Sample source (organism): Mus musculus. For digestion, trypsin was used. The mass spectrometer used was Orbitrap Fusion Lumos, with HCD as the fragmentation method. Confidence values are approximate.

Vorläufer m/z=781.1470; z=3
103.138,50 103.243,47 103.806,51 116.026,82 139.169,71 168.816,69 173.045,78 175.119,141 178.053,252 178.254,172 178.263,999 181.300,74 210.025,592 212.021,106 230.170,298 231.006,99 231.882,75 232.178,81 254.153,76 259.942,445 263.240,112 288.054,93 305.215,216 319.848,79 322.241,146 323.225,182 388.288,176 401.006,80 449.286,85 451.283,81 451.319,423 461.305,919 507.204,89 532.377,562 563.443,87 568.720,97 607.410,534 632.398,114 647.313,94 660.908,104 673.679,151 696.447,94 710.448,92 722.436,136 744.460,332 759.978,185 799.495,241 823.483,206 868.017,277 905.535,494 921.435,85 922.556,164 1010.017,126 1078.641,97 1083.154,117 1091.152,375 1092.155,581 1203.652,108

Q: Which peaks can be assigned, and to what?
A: y1 451.319, y3 607.410, y4 722.436, y5 823.483, y6 922.556, y8 1078.641, y10 2+ 799.495, y12 2+ 905.535, b2 532.377, b4 744.460, b6 2+ 632.398, b7 2+ 660.908, b8 2+ 710.448, b9 2+ 759.978, b11 2+ 868.017, intact tag 305.215

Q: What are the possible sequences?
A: VK[+304.2071]PDK[+304.2071]SGVVTDGVK[+304.2071]
Match confidence: 99%

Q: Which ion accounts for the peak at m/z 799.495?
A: m/z: 799.495 | Ion: y10 2+ | Description: the last 10 residues (KSGVVTDGVK), charge 2+